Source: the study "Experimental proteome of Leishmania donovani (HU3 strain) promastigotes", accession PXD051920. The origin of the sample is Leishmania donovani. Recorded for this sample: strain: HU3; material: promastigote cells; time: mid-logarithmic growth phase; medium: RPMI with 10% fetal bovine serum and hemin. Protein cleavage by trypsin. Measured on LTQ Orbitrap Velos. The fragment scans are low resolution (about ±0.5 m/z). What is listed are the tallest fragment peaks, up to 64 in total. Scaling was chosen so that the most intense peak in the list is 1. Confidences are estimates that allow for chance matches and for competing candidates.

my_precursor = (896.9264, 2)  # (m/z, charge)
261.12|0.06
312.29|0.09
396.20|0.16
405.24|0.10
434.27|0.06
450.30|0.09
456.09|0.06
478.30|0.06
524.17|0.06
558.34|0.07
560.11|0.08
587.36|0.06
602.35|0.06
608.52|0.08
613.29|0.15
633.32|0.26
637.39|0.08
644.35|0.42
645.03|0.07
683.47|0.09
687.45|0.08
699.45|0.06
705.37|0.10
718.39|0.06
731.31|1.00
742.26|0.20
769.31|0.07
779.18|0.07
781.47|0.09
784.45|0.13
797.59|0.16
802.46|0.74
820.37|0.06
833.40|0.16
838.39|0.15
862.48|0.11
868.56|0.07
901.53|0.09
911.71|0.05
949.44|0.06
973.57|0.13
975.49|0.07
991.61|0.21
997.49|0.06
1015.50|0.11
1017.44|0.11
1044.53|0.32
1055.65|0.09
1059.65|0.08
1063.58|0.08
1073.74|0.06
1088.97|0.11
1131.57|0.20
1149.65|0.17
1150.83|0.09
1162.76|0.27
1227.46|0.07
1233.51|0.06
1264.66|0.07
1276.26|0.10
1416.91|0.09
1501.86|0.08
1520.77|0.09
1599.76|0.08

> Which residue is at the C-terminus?
Arginine, written R.

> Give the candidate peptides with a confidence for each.
1. TESIEAFNVASPDEQR (0.99)

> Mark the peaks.
m/z 731.31: y6
m/z 802.46: y7
m/z 644.35: y5
m/z 1044.53: b10-H2O
m/z 1162.76: y10
m/z 991.61: b9
m/z 1131.57: b11-H2O
m/z 1149.65: b11
m/z 613.29: b6-H2O
m/z 784.45: y7-H2O
m/z 973.57: b9-H2O
m/z 1015.50: y9
m/z 1150.83: b11 M+1
m/z 901.53: y8
m/z 608.52: y11-H2O++
m/z 997.49: y9-H2O
m/z 1233.51: y11

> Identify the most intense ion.
The annotation at m/z 731.31 is y6, which stands for the last 6 residues (SPDEQR), charge 1+.

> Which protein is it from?
Kinesin motor domain family protein (CGC20_19590, A0A504XL92), residues 513 to 528; number of other genes with the same peptide: 2.

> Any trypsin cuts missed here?
The peptide contains none.

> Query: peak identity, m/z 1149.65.
The signal at m/z 1149.65 is annotated b11: the first 11 residues (TESIEAFNVAS), charge 1+.